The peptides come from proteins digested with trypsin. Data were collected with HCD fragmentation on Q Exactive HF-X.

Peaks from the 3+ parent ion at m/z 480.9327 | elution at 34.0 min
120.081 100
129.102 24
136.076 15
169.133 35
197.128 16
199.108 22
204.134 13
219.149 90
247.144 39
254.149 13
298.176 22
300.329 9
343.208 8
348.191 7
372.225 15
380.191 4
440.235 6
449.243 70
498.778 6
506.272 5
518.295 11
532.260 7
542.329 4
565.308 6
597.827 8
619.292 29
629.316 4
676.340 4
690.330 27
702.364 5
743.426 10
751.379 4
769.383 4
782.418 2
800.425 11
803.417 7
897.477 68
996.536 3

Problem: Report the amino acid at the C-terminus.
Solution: Lysine, K.

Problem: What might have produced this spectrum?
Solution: FVTPVPGPQGKEGK
Confidence: 99%
Could also be: none close

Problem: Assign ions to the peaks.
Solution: 120.081 immonium F | 219.149 a2 | 449.243 y9(2+) | 897.477 y9 | 247.144 b2 | 169.133 internal-PV-CO | 129.102 y1-H2O | 199.108 internal-TP | 298.176 internal-VTP | 197.128 internal-PV | 204.134 y2 | 254.149 internal-VPG | 518.295 y5 | 800.425 y8 | 597.827 y12(2+) | 348.191 b3 | 498.778 y10(2+) | 565.308 internal-PGPQGK | 440.235 y9-H2O(2+) | 380.191 internal-PGPQ | 782.418 y8-H2O